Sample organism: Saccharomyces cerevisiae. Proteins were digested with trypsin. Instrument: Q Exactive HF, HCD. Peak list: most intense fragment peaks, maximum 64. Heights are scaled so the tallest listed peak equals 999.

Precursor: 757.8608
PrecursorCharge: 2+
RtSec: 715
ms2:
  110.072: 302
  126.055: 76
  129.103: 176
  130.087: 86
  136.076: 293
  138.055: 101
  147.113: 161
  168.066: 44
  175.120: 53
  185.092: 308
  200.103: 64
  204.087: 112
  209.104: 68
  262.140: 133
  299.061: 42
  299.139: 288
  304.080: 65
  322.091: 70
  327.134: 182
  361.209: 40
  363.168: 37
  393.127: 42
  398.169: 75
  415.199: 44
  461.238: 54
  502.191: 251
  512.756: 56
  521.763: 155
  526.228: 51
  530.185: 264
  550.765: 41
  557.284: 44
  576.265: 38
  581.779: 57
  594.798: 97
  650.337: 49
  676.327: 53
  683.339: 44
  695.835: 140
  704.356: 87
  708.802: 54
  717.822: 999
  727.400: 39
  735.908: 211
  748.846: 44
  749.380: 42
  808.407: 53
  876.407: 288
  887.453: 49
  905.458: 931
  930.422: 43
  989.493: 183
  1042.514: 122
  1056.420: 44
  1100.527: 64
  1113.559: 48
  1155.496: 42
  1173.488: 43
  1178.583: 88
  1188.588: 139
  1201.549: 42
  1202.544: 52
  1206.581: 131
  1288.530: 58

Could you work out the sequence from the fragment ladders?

Precursor neutral mass is 1513.707 Da (m/z 757.8608, charge state 2+).

The y ladder begins at 19.018 (water plus a proton) and is read from the C-terminus:
y1 147.113: +128.095 = K
y? 461.238: +314.125 = a mass that would fit Q + W
y? 576.265: +115.027 = D
y? 704.356: +128.091 = K
y? 876.407: +172.051 = a mass that would fit D + G
y? 989.493: +113.086 = L/I
y? 1188.588: +199.095 = a mass that would fit A + Q
MH+ - last y ion: 326.13 = perhaps Y + Y

Here is the b series, read from the N-terminus and starting from a proton (1.007):
b2 327.134: +326.127 = perhaps Y + Y
b3 398.169: +71.035 = A
b4 526.228: +128.059 = Q

Together the steps give [gap 326.127]AQL[gap 172.051]KD[gap 314.125]K, with each open stretch written as its mass. L = Leu or Ile.

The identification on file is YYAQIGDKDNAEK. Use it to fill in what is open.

YY weighs 326.127, for the gap of 326.127.
GD weighs 172.048, for the gap of 172.051.
NAE weighs 314.123, for the gap of 314.125.
Its calculated mass is 1513.705 Da, and the precursor gives 1513.707.

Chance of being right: 99%
Fragment ions:
| m/z | ion |
|---|---|
| 129.103 | y1-H2O |
| 130.087 | y1-NH3 |
| 136.076 | Y immonium |
| 147.113 | y1 |
| 299.139 | a2 |
| 327.134 | b2 |
| 363.168 | YAQ internal |
| 398.169 | b3 |
| 461.238 | y4 |
| 526.228 | b4 |
| 550.765 | y10-NH3++ |
| 576.265 | y5 |
| 594.798 | y11++ |
| 676.327 | y12++ |
| 704.356 | y6 |
| 748.846 | precursor-H2O++ |
| 876.407 | y8 |
| 989.493 | y9 |
| 1100.527 | y10-NH3 |
| 1188.588 | y11 |